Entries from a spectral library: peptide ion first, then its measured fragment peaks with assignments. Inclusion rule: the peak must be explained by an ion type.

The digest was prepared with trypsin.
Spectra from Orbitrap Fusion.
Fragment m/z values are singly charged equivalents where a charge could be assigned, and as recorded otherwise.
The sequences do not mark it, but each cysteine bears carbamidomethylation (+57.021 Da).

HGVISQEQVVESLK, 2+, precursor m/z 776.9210
110.07 <100> [immonium H]
129.10 <73> [y1-H2O]
130.09 <12> [y1-NH3]
147.11 <39> [y1]
195.09 <83> [b2]
266.16 <12> [a3]
276.15 <47> [b3-H2O]
294.15 <47> [b3]
347.23 <23> [y3]
407.24 <41> [b4]
440.21 <9> [b8^2+]
476.27 <16> [y4]
622.33 <8> [b6]
879.42 <13> [b8]
931.50 <13> [y8]
978.49 <16> [b9]
1077.58 <8> [b10]
1146.60 <24> [y10]
1259.66 <34> [y11]
1293.61 <10> [b12]
Assignment confidence: firm

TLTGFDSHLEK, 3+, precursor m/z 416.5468
110.07 <22> [immonium H]
120.08 <90> [immonium F]
129.10 <24> [y1-H2O]
130.09 <16> [y1-NH3]
147.11 <23> [y1]
187.14 <100> [a2]
197.13 <3> [b2-H2O]
215.14 <11> [b2]
338.18 <3> [internal SHL]
340.12 <4> [internal DSH]
389.24 <3> [y3]
438.21 <3> [y7^2+]
453.21 <3> [internal DSHL]
467.22 <4> [internal SHLE]
526.31 <3> [y4]
613.33 <6> [y5]
711.33 <3> [y6-NH3]
728.36 <19> [y6]
875.43 <5> [y7]
932.44 <6> [y8]
Assignment confidence: firm

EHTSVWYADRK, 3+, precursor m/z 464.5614
110.07 <26> [immonium H]
129.10 <34> [y1-H2O]
130.09 <12> [y1-NH3]
136.08 <93> [immonium Y]
147.11 <21> [y1]
159.09 <100> [immonium W]
249.10 <11> [b2-H2O]
267.11 <28> [b2]
303.21 <9> [y2]
350.14 <10> [b3-H2O]
418.24 <10> [y3]
437.18 <18> [b4-H2O]
489.28 <61> [y4]
536.24 <18> [b5-H2O]
652.34 <54> [y5]
Assignment confidence: firm

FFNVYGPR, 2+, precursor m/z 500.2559
120.08 <100> [immonium F]
175.12 <7> [y1]
238.12 <4> [y4-NH3^2+]
255.15 <4> [y2-NH3]
262.12 <3> [internal FN]
267.15 <20> [a2]
295.14 <6> [b2]
312.17 <5> [y3-NH3]
329.19 <8> [y3]
475.23 <5> [y4-NH3]
492.26 <17> [y4]
591.32 <6> [y5]
688.35 <4> [y6-NH3]
705.37 <30> [y6]
852.44 <7> [y7]
Assignment confidence: firm